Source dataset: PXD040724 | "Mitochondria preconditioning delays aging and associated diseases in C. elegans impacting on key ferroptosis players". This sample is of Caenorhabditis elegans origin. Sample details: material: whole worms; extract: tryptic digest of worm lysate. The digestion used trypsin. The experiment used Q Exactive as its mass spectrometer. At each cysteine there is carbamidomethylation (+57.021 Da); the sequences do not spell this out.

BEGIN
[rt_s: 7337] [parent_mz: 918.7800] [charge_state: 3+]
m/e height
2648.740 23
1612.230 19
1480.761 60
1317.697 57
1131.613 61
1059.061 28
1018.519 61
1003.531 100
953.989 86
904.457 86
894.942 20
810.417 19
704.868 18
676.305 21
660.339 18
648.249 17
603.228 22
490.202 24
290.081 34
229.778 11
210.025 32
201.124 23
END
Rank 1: SICEMQVVGGNVYWIEQNSVTGKR
How sure: 90%
Molecular formula: C118H188N34O38S2 | Precursor mass error: -3.0 ppm | Matched intensity: 76% | Bonds covered: 9 of 23 | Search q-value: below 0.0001 | Organism: Caenorhabditis elegans | Order not shown by the fragments: S1-I2, C3-E4, M5-Q6, G9-V12, E16-R24
Fragment ions: 1003.53 is y18++, 953.99 is y17++, 904.46 is y16++, 1018.52 is y9, 1131.61 is y10, 1480.76 is y12, 1317.70 is y11, 290.08 is int CE, 1059.06 is y19-NH3++, 490.20 is b4, 201.12 is b2, 603.23 is b5-H2O